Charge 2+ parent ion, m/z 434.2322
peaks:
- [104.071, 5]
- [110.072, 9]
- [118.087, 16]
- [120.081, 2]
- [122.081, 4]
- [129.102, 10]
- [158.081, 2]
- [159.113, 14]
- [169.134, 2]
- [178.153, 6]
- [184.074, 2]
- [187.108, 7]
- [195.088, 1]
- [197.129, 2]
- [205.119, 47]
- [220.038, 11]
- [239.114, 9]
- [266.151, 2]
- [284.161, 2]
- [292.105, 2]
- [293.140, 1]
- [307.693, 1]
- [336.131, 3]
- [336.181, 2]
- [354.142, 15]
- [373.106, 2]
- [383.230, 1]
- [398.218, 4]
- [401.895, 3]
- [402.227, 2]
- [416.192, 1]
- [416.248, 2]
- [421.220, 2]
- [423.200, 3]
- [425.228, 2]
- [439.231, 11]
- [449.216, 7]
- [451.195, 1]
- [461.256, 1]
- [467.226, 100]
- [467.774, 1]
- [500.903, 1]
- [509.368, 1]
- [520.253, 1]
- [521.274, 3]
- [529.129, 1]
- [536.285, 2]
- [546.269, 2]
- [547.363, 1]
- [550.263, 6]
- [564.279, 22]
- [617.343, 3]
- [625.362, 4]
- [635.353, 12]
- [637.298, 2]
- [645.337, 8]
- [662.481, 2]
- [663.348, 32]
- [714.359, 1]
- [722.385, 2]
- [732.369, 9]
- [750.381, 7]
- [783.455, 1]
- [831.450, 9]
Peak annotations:
| m/z | ion |
|---|---|
| 118.087 | y1 +V |
| 205.119 | y2 +S |
| 239.114 | b2 +HT |
| 354.142 | b3 +D |
| 467.226 | b4 +L |
| 564.279 | b5 +P |
| 663.348 | b6 +V |
| 750.381 | b7 +S |
| 187.108 | y2-H2O |
| 383.230 | y4-H2O |
| 336.131 | b3-H2O |
| 449.216 | b4-H2O |
| 546.269 | b5-H2O |
| 645.337 | b6-H2O |
| 732.369 | b7-H2O |
| 439.231 | a4 |
| 536.285 | a5 |
| 635.353 | a6 |
| 722.385 | a7 |
| 425.228 | precursor-H2O++ |
| 169.134 | internal PV-CO |
| 197.129 | internal PV |
| 266.151 | internal PVS-H2O |
| 284.161 | internal PVS |
| 110.072 | imm H |
Candidate sequences:
* HTDLPVSV (99%)
Chemical formula: C38H62N10O13 | Monoisotopic mass: 866.4498 Da | Error: +0.1 ppm | Explained intensity: 73% | Bond coverage: 6 of 7 | Species: Homo sapiens | Measured neutral mass: 866.450 Da

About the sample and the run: The material is from Homo sapiens. Sample conditions: strain: HCT116; material: colon cancer cells. Enzyme: none (no digestion step). Mass spectrometer: Orbitrap Fusion Lumos.